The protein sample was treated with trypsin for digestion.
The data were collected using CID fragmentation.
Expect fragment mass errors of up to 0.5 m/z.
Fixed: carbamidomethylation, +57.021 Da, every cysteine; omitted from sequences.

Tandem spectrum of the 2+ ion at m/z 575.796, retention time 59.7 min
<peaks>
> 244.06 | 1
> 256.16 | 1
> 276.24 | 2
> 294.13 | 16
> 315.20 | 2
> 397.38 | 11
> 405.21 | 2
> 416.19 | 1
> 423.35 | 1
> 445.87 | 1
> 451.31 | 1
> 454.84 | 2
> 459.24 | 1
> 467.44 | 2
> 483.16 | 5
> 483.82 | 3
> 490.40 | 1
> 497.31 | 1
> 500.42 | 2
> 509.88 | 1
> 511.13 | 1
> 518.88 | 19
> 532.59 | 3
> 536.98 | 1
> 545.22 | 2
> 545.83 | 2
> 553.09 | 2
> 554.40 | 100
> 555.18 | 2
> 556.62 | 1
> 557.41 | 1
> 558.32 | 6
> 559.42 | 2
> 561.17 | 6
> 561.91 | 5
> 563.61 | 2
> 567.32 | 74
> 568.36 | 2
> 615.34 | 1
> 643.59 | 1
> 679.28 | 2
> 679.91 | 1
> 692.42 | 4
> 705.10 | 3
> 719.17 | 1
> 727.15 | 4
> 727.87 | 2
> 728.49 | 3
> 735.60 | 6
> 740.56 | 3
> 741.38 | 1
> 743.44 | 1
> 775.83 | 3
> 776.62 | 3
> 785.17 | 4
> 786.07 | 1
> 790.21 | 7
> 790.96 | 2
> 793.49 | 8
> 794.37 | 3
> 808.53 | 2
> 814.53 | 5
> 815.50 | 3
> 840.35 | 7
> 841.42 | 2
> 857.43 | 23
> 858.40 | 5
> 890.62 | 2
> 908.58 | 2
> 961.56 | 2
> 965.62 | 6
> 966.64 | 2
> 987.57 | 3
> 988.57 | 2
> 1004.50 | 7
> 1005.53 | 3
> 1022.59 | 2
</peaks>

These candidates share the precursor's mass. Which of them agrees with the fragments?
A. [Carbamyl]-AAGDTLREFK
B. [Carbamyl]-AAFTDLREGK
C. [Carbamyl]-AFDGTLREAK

A
b and y ions with a match: 14 for A, 4 for B and 3 for C.

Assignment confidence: 90%
Annotation:
294.13 y2
692.42 y5
793.49 y6
397.38 y6++
908.58 y7
454.84 y7++
965.62 y8
518.88 y9++
728.49 b7
857.43 b8
1004.50 b9
554.40 b6-H2O
840.35 b8-NH3
987.57 b9-NH3
794.37 y6 isotope
841.42 b8-NH3 isotope
858.40 b8 isotope
966.64 y8 isotope
988.57 b9-NH3 isotope
1005.53 b9 isotope